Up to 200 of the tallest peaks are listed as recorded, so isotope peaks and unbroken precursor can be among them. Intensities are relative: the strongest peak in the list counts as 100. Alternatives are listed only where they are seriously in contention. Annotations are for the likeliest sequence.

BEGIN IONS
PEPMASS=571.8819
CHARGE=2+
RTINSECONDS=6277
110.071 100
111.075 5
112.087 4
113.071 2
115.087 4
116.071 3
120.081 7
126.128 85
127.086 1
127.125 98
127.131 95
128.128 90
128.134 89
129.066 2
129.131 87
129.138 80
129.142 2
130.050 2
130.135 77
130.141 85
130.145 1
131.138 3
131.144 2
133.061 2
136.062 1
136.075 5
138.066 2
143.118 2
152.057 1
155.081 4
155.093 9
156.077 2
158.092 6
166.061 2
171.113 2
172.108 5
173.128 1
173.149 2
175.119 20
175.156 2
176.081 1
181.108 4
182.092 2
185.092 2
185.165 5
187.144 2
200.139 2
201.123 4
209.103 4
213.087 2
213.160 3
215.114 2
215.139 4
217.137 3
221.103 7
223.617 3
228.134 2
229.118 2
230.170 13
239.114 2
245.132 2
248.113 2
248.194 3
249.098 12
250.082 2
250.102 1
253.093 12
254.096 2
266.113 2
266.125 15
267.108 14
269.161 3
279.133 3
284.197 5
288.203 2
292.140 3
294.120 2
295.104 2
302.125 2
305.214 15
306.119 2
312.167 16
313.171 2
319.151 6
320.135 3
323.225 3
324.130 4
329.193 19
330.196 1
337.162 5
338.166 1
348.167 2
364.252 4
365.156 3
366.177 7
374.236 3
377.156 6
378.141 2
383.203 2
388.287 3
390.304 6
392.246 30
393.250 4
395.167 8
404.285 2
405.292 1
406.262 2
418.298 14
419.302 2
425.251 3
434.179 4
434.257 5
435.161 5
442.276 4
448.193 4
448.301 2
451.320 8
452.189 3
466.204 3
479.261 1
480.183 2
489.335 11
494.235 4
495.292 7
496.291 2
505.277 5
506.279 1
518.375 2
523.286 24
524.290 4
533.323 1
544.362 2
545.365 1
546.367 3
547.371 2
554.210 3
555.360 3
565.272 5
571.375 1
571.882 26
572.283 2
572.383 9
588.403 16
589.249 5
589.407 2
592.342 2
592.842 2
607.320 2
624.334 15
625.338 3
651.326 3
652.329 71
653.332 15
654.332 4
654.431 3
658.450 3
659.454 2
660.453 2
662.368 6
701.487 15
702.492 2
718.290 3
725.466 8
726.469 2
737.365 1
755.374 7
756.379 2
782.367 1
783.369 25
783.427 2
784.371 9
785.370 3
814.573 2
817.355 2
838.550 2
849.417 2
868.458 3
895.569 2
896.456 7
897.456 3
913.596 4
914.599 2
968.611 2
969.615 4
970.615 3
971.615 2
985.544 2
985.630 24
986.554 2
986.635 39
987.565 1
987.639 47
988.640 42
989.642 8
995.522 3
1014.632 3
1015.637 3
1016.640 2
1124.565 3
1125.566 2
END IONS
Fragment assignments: y1 +R 175.119, y3 +PG 329.193, y4 +L 442.276, y5 +L 555.360, y6 +V 654.431, y7 +A 725.466, b1 +[+304.2071]-L 418.298, b2 +A 489.335, b3 +V 588.403, b4 +L 701.487, b5 +L 814.573, y1-NH3 158.092, y2-NH3 215.114, y3-NH3 312.167, y4-NH3 425.251, a1 390.304, precursor^2 571.882, imm. R-NH3 112.087, cleaved tag 305.214, reporter 126.128, reporter 127.125, reporter 127.131, reporter 128.128, reporter 128.134, reporter 129.131, reporter 129.138, reporter 129.142, reporter 130.135, reporter 130.141, reporter 130.145, reporter 131.138, reporter 131.144, y3-NH3 M+1 313.171, y3 M+1 330.196, b1 M+1 419.302, precursor^2 M+1 572.383, b3 M+1 589.407, b4 M+1 702.492, y7 M+1 726.469
First choice: [+304.2071]-LAVLLPGR
Certainty: near certain
Modifications: a TMTpro tag on the N-terminus
Elemental formula: C47[13C]7H96N12[15N]2O12
Theoretical neutral mass: 1141.7508 Da
Explained intensity: 52%
Bond coverage: 6 of 7
Protein match: Activating signal cointegrator 1 (TRIP4, Q15650)
Protein positions: 161-168
Taxon: Homo sapiens
Neutral mass: 1141.749 Da
Order taken from the database: P6-G7

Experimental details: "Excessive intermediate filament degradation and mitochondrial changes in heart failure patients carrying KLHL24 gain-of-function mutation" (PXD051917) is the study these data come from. The analysed material came from Homo sapiens. The digest was prepared with trypsin. Spectra from Orbitrap Exploris 480, fragmentation method HCD.